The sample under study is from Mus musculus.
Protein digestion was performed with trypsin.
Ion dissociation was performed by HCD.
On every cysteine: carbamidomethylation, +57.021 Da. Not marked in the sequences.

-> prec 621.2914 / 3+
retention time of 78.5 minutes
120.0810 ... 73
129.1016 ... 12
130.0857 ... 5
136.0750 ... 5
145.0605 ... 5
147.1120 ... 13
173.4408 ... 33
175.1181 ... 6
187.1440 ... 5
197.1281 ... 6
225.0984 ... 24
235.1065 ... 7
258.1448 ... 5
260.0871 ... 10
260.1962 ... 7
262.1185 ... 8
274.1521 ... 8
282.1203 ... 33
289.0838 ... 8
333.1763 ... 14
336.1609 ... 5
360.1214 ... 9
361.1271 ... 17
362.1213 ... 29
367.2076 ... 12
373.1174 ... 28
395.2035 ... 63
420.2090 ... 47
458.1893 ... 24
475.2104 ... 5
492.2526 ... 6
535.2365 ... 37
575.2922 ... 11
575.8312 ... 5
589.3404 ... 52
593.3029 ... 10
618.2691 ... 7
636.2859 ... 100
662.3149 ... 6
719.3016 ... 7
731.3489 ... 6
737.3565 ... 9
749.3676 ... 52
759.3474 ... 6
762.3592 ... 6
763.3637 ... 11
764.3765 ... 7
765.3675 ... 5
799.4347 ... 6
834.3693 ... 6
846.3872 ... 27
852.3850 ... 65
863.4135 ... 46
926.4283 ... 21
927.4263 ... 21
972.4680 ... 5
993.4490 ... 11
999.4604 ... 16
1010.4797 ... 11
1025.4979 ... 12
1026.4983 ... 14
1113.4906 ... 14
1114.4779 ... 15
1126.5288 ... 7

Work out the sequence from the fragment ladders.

Precursor at m/z 621.2914 and 3+, hence neutral mass 1860.852 Da.

y-ion series, C-terminus onward, starting at 19.018 (water plus a proton):
y1 147.1120: +128.0942 = K
y ion 333.1763: +186.0643 = possibly W, or A + D, or E + G (order not shown)
y ion 420.2090: +87.0327 = S
y ion 535.2365: +115.0275 = D
y ion 636.2859: +101.0494 = T
y ion 749.3676: +113.0817 = L/I
y ion 863.4135: +114.0459 = N
y ion 1010.4797: +147.0662 = F
From the end of the y ladder to the whole peptide (MH+): 851.38 = an open gap

b ions read from the N-terminal end; the starting point is a proton (1.007):
b2 225.0984: +224.0911 = possibly H + S (order not shown)
b3 282.1203: +57.0219 = G
b4 395.2035: +113.0832 = L/I
b5 492.2526: +97.0491 = P
b6 593.3029: +101.0503 = T
b8 737.3565: +144.0536 = possibly G + S (order not shown)
b9 852.3850: +115.0285 = D
b10 999.4604: +147.0754 = F
b11 1113.4906: +114.0302 = N

So far the sequence reads (224.0911 Da)GLPT(144.0536 Da)DFNLTDS(186.0643 Da)K, with masses in place of the unread parts. Any L could be I.

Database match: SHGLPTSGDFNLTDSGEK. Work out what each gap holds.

SH weighs 224.091, for the gap of 224.0911.
SG weighs 144.053, for the gap of 144.0536.
GE weighs 186.064, for the gap of 186.0643.
Calculated mass 1860.849 Da; observed 1860.852 Da.

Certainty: 99%
Interpreted peaks: imm. F (120.0810), y1-H2O (129.1016), y1-NH3 (130.0857), int. SG (145.0605), y1 (147.1120), b2 (225.0984), y2-H2O (258.1448), int. SGD (260.0871), int. FN (262.1185), b3 (282.1203), y3 (333.1763), a4 (367.2076), b4 (395.2035), y4 (420.2090), int. PTSGD (458.1893), b5 (492.2526), y5 (535.2365), b6-H2O (575.2922), b6 (593.3029), y6-H2O (618.2691), y6 (636.2859), y7-H2O (731.3489), b8 (737.3565), y7 (749.3676), b9-H2O (834.3693), y8-NH3 (846.3872), b9 (852.3850), y8 (863.4135), y9-NH3 (993.4490), b10 (999.4604), y9 (1010.4797), b11 (1113.4906)